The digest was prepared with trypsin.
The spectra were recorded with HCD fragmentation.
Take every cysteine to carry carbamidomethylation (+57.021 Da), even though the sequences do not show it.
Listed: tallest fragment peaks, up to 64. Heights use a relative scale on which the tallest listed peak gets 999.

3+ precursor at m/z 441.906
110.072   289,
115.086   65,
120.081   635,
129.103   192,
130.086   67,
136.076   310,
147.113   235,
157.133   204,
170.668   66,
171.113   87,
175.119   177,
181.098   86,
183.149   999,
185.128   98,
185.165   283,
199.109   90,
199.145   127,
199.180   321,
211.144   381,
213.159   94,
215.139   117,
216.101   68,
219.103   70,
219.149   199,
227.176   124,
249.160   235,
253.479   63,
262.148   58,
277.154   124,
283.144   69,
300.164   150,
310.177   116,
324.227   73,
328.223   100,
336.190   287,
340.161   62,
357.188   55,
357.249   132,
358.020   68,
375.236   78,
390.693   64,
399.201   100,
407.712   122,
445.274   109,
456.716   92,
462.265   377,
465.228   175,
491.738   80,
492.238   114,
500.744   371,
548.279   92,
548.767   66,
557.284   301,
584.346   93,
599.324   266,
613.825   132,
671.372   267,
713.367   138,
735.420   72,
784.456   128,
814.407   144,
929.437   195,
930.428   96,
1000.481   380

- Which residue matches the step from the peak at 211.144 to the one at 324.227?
  The gap comes to 113.083. The residue that fits is leucine or isoleucine (L/I), residue mass 113.084.

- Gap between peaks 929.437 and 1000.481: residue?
  Spacing 71.044 -> alanine (A), residue mass 71.037.

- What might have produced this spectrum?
  PLLADTNHSLSR
Reliability: near certain
Alternative assignments: none in contention

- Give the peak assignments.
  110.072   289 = Imm-H,
115.086   65 = unassigned,
120.081   635 = unassigned,
129.103   192 = unassigned,
130.086   67 = unassigned,
136.076   310 = unassigned,
147.113   235 = unassigned,
157.133   204 = int. LA-CO,
170.668   66 = unassigned,
171.113   87 = unassigned,
175.119   177 = y1,
181.098   86 = unassigned,
183.149   999 = a2,
185.128   98 = int. LA,
185.165   283 = unassigned,
199.109   90 = unassigned,
199.145   127 = unassigned,
199.180   321 = int. LL-CO,
211.144   381 = b2,
213.159   94 = unassigned,
215.139   117 = unassigned,
216.101   68 = unassigned,
219.103   70 = unassigned,
219.149   199 = unassigned,
227.176   124 = int. LL,
249.160   235 = unassigned,
253.479   63 = unassigned,
262.148   58 = y2,
277.154   124 = unassigned,
283.144   69 = unassigned,
300.164   150 = y5 2+,
310.177   116 = unassigned,
324.227   73 = b3,
328.223   100 = unassigned,
336.190   287 = unassigned,
340.161   62 = unassigned,
357.188   55 = y6 2+,
357.249   132 = unassigned,
358.020   68 = unassigned,
375.236   78 = y3,
390.693   64 = unassigned,
399.201   100 = y7-NH3 2+,
407.712   122 = y7 2+,
445.274   109 = unassigned,
456.716   92 = y8-NH3 2+,
462.265   377 = y4,
465.228   175 = y8 2+,
491.738   80 = y9-H2O 2+,
492.238   114 = y9-NH3 2+,
500.744   371 = y9 2+,
548.279   92 = y10-H2O 2+,
548.767   66 = y10-NH3 2+,
557.284   301 = y10 2+,
584.346   93 = unassigned,
599.324   266 = y5,
613.825   132 = y11 2+,
671.372   267 = unassigned,
713.367   138 = y6,
735.420   72 = unassigned,
784.456   128 = unassigned,
814.407   144 = y7,
929.437   195 = y8,
930.428   96 = unassigned,
1000.481   380 = y9

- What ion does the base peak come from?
  Peak m/z 183.149 -> a2: the first 2 residues (PL), charge 1+, minus CO.

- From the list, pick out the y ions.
  y1, y2, y3, y4, y5, y6, y7, y8, y9, y10 and y11.

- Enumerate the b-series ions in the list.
  b2 and b3.